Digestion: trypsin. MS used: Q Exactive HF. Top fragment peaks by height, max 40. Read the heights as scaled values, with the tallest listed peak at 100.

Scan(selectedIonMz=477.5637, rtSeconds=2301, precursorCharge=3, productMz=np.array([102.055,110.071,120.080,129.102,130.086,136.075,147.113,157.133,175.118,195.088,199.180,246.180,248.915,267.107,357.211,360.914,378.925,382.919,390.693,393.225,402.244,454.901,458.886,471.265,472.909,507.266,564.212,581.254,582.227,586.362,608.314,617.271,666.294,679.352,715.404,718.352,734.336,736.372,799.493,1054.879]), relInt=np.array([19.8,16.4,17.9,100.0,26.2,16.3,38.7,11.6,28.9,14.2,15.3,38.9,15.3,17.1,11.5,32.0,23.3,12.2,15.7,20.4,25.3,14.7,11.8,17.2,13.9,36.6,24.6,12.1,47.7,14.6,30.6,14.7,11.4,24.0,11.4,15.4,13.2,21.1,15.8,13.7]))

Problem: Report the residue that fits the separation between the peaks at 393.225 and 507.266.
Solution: The peaks are 114.041 apart, matching asparagine (N) with residue mass 114.043.

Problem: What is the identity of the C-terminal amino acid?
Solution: R = arginine.

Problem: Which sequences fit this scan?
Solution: EHGSGNLGATNAFR
Match confidence: 0.99

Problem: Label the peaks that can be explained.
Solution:
a1	102.06
imm. H	110.07
imm. F	120.08
y1	175.12
b2	267.11
y3	393.23
y4	507.27
b6-H2O	564.21
b6	582.23
y5	608.31
y6	679.35
y7	736.37

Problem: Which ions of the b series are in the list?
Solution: b2 and b6.

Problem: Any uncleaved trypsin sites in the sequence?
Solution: It has none.

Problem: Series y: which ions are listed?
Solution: y1, y3, y4, y5, y6 and y7.

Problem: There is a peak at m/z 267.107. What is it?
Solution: m/z 267.107 is identified as b2, representing the first 2 residues (EH), charge 1+.